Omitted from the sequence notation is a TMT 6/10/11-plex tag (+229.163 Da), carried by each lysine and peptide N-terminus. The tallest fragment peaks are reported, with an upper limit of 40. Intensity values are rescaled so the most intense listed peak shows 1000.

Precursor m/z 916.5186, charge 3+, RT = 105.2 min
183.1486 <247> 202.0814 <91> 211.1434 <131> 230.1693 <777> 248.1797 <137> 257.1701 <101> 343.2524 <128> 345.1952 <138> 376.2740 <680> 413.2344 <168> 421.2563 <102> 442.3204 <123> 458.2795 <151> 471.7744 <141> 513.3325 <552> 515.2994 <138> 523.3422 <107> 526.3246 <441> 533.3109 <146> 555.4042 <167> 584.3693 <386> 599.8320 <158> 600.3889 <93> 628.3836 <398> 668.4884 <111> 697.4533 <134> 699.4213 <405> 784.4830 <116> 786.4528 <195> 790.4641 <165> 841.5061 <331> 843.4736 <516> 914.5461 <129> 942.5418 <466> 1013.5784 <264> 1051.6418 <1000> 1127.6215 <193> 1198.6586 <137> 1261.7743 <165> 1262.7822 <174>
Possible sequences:
- DLGLASGVANASNSPIPLGSLAHK (99%)
Chemical formula: C115[13C]8H205N31[15N]2O37
Theoretical neutral mass: 2746.5383 Da
Cleavages seen: 19 of 23
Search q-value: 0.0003
Stretches of unproven order: S12-S14, P15-I16, P17-L18
Ion assignments:
PI-CO internal: 183.1486
SN internal: 202.0814
PI internal: 211.1434
cleaved tag: 230.1693
y2++: 257.1701
b1+: 345.1952
y1+: 376.2740
y6++: 421.2563
b2+: 458.2795
y2+: 513.3325
b3+: 515.2994
y8++: 526.3246
y3+: 584.3693
a4+: 600.3889
b4+: 628.3836
y4+: 697.4533
b5+: 699.4213
y5+: 784.4830
b6+: 786.4528
y6+: 841.5061
b7+: 843.4736
a8+: 914.5461
b8+: 942.5418
b9+: 1013.5784
y8+: 1051.6418
b10+: 1127.6215
b11+: 1198.6586
y10+: 1261.7743
y10+ isotope: 1262.7822

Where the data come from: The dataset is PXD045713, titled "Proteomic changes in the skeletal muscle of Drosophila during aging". Organism of origin: Drosophila melanogaster. Experimental condition: run type: fraction series; strain: w1118; material: thorax (skeletal muscle), male; mixed conditions: age 1 week and 8 weeks; fraction: 4. Enzymatic digestion was performed using trypsin. Mass spectrometer: Orbitrap Fusion. Fragmentation method: HCD.